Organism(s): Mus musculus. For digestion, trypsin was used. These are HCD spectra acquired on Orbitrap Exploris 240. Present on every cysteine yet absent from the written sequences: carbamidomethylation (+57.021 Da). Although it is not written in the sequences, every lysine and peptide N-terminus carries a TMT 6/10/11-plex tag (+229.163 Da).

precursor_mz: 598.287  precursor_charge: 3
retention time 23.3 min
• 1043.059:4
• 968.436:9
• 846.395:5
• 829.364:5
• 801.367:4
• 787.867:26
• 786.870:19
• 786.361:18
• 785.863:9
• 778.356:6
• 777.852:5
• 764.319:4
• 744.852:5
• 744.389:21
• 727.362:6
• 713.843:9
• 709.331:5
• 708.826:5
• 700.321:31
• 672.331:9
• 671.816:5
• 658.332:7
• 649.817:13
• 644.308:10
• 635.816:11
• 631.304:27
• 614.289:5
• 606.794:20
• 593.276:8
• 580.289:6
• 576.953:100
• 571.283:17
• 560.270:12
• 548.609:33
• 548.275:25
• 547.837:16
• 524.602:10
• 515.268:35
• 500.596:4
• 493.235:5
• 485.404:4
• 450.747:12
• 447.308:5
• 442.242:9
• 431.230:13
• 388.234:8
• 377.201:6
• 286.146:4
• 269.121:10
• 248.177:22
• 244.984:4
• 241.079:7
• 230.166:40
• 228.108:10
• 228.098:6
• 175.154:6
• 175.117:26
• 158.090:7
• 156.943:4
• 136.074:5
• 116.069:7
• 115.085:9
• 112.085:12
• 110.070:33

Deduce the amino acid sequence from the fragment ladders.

Neutral mass 1791.839 Da (precursor m/z 598.287, 3+).

We read the y series from the C-terminus, starting from water plus a proton (19.018):
y1 175.117: +156.099 = R
y3 431.230: +256.113 = tentatively Q + Q
y4 560.270: +129.040 = E
y5 631.304: +71.034 = A
y6 744.389: +113.085 = L/I
From the final y ion to the whole peptide (MH+): 1048.46 = a stretch of undetermined residues

b fragments, read from the N-terminus, starting with one proton (1.007):
b1 377.201: +376.194 = M(+15.99) with the terminal +229.16
b? 764.319: +387.118 = a stretch of undetermined residues

From b 764.319, y 744.389 and the neutral mass: 285.15 = tentatively E + R, or V + W, order unknown

These steps get as far as M(+15.99){387.118}{285.15}LAE{256.113}R, leaving the gaps open. L = Leu or Ile.

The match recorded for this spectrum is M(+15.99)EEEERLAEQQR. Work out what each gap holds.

387.118: EEE, 387.128 by calculation
285.15: ER, 285.144 by calculation
256.113: QQ, 256.117 by calculation
Peptide mass: 1791.862 Da (calculated).

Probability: 99%
Peak identities: 112.085 = immonium R-NH3, 158.090 = y1-NH3, 175.117 = y1, 230.166 = cleaved tag, 286.146 = y2-NH3, 377.201 = b1, 431.230 = y3, 442.242 = b2-CH4SO, 450.747 = y7++, 515.268 = y8++, 560.270 = y4, 571.283 = b3-CH4SO, 576.953 = p-CH4SO+++, 631.304 = y5, 644.308 = y10++, 700.321 = y11-NH3++, 708.826 = y11++, 709.331 = y11++ 13C, 727.362 = y6-NH3, 744.389 = y6, 764.319 = b4, 829.364 = b5-CH4SO